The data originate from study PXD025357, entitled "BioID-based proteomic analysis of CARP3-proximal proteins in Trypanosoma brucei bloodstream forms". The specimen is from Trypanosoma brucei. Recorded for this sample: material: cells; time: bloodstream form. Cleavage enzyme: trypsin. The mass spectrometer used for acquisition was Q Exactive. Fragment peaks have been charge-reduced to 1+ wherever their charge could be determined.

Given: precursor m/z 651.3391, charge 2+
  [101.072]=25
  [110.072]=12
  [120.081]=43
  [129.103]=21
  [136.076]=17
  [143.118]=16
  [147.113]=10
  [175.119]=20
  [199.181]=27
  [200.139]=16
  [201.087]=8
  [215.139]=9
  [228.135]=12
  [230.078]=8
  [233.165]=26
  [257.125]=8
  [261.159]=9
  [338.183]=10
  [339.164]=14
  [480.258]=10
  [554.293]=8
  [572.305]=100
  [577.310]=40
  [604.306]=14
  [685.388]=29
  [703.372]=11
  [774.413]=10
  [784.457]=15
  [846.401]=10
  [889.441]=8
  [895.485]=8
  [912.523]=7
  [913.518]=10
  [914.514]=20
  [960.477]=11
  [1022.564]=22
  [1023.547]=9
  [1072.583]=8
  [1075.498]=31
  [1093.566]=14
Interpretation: LIDADAVSDAVGR
Confidence: very high
Calculated monoisotopic mass: 1300.6623 Da; Error: +1.0 ppm; Intensity explained: 19%; Bond coverage: 7 of 12; From protein: Uncharacterized protein (Tb09.160.0790, Q38FW0); Position in protein: 167-179; Organism: Trypanosoma brucei; Neutral mass: 1300.664 Da
Peak labels: 1075.50 y11, 199.18 a2, 175.12 y1, 604.31 y6, 960.48 y10, 703.37 y7, 774.41 y8, 889.44 y9